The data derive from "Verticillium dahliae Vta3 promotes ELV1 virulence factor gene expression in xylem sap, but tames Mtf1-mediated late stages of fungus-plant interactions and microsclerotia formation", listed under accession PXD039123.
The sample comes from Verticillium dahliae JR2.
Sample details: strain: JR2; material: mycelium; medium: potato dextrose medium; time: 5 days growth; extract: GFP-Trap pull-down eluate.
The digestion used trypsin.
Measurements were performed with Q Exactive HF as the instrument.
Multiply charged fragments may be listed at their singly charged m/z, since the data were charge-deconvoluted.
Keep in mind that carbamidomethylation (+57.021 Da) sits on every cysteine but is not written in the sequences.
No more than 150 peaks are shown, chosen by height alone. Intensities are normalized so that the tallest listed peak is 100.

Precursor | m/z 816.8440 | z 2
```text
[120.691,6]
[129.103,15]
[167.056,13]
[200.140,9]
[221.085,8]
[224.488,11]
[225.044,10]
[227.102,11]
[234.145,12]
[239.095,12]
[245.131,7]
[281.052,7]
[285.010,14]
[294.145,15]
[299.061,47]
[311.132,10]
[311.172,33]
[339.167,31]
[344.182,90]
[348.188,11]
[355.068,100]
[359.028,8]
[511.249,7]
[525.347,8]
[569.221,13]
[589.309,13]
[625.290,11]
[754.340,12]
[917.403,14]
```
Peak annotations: 234.145 is y2 +SK; 348.188 is y3 +N; 511.249 is y4 +Y; 625.290 is y5 +N; 754.340 is y6 +E; 917.403 is y7 +Y; 339.167 is b3 +(-17.03)-QNI; 569.221 is b5 +DD; 129.103 is y1-H2O; 311.172 is a3
Matches:
1. (-17.03)-QNIDDFYENYNSK [0.99]
Modified residues: cyclisation to pyroglutamate on the N-terminus; Formula: C72H97N17O27; Matched intensity: 29%; Bond coverage: 8 of 12; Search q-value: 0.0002